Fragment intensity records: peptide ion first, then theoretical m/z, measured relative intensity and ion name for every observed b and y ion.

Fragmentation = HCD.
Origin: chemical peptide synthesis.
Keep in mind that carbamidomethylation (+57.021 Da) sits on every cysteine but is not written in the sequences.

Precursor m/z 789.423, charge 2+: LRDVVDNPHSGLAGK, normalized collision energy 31
147.113 / 9 "y1"
204.134 / 17 "y2"
270.192 / 9 "b2"
275.171 / 21 "y3"
385.219 / 11 "b3"
388.255 / 7 "y4"
445.277 / 26 "y5"
484.288 / 4 "b4"
523.773 / 23 "b9++"
532.309 / 44 "y6"
567.289 / 27 "b10++"
583.356 / 9 "b5"
595.799 / 57 "b11++"
652.341 / 77 "b12++"
669.368 / 15 "y7"
687.860 / 66 "b13++"
698.383 / 100 "b6"
716.371 / 39 "b14++"
766.421 / 36 "y8"
812.426 / 53 "b7"
880.464 / 37 "y9"
909.479 / 6 "b8"
995.490 / 12 "y10"
1046.538 / 32 "b9"
1094.559 / 7 "y11"
1133.570 / 14 "b10"
1190.591 / 4 "b11"
1193.627 / 5 "y12"
1303.675 / 12 "b12"
1308.654 / 9 "y13"
1374.712 / 6 "b13"

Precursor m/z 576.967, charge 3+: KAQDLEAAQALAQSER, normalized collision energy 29
175.119 / 12 "y1"
200.139 / 2 "b2"
260.130 / 1 "y4++"
295.648 / 2 "y5++"
304.162 / 4 "y2"
328.198 / 2 "b3"
343.179 / 3 "b6++"
352.190 / 3 "y6++"
378.698 / 15 "b7++"
387.709 / 1 "y7++"
391.194 / 18 "y3"
414.217 / 20 "b8++"
443.225 / 8 "b4"
451.738 / 1 "y8++"
478.246 / 12 "b9++"
513.764 / 18 "b10++"
519.252 / 37 "y4"
556.309 / 7 "b5"
570.306 / 1 "b11++"
590.289 / 100 "y5"
685.352 / 27 "b6"
703.373 / 53 "y6"
713.370 / 2 "b14++"
756.389 / 49 "b7"
774.410 / 50 "y7"
827.426 / 29 "b8"
902.469 / 11 "y8"
955.484 / 13 "b9"
973.506 / 1 "y9"
1026.521 / 25 "b10"
1139.605 / 1 "b11"

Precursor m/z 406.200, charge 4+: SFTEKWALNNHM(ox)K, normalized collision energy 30
147.113 / 100 "y1"
235.108 / 58 "b2"
294.148 / 55 "y2"
386.692 / 19 "y6++"
422.211 / 20 "y7++"
463.231 / 23 "y11+++"
515.250 / 53 "y8++"
539.272 / 18 "b9++"
545.250 / 27 "y4"
579.298 / 50 "y9++"
643.819 / 18 "y10++"
659.293 / 78 "y5"
694.343 / 18 "y11++"
772.377 / 17 "y6"
843.414 / 20 "y7"
1029.493 / 16 "y8"

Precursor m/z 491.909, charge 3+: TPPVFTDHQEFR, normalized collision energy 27
175.119 / 4 "y1"
199.108 / 19 "b2"
226.119 / 1 "y3++"
296.160 / 1 "b3"
322.187 / 5 "y2"
358.677 / 4 "y5++"
395.229 / 1 "b4"
416.191 / 1 "y6++"
448.219 / 1 "b8++"
451.230 / 3 "y3"
466.715 / 2 "y7++"
512.248 / 1 "b9++"
540.249 / 18 "y8++"
579.289 / 6 "y4"
589.783 / 10 "y9++"
638.309 / 100 "y10++"
686.836 / 6 "y11++"
716.347 / 4 "y5"
831.374 / 2 "y6"
932.422 / 4 "y7"
1079.490 / 5 "y8"
1178.559 / 1 "y9"

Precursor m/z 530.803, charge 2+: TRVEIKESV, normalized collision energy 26
118.086 / 14 "y1"
205.118 / 49 "y2"
334.161 / 21 "y3"
357.224 / 5 "b3"
364.227 / 6 "b6++"
428.748 / 99 "b7++"
462.256 / 18 "y4"
472.264 / 100 "b8++"
486.267 / 40 "b4"
575.340 / 11 "y5"
599.351 / 74 "b5"
704.383 / 4 "y6"
727.446 / 95 "b6"
803.451 / 7 "y7"
856.489 / 61 "b7"

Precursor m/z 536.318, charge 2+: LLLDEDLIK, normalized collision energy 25
147.113 / 3 "y1"
227.175 / 70 "b2"
260.197 / 2 "y2"
340.259 / 4 "b3"
373.281 / 2 "y3"
423.234 / 8 "y7++"
455.286 / 1 "b4"
479.776 / 5 "y8++"
488.308 / 2 "y4"
584.329 / 1 "b5"
617.350 / 6 "y5"
699.356 / 3 "b6"
732.377 / 25 "y6"
812.440 / 1 "b7"
845.461 / 100 "y7"
925.524 / 1 "b8"
958.546 / 11 "y8"

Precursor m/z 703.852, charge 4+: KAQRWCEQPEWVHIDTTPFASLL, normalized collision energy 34
110.071 / 45 "imm. H"
132.102 / 100 "y1"
200.139 / 17 "b2"
245.186 / 89 "y2"
332.218 / 6 "y3"
480.229 / 13 "b7++"
544.259 / 79 "b8++"
579.276 / 34 "b13+++"
592.785 / 6 "b9++"
616.970 / 20 "b14+++"
655.313 / 47 "b15+++"
657.306 / 24 "b10++"
688.995 / 49 "b16+++"
722.678 / 64 "b17+++"
750.346 / 16 "b11++"
755.029 / 21 "b18+++"
799.880 / 30 "b12++"
804.051 / 16 "b19+++"
830.409 / 9 "b6"
868.410 / 40 "b13++"
924.952 / 29 "b14++"
959.452 / 10 "b7"
982.465 / 23 "b15++"
1032.989 / 14 "b16++"
1083.513 / 71 "b17++"
1087.510 / 15 "b8"
1205.573 / 17 "b19++"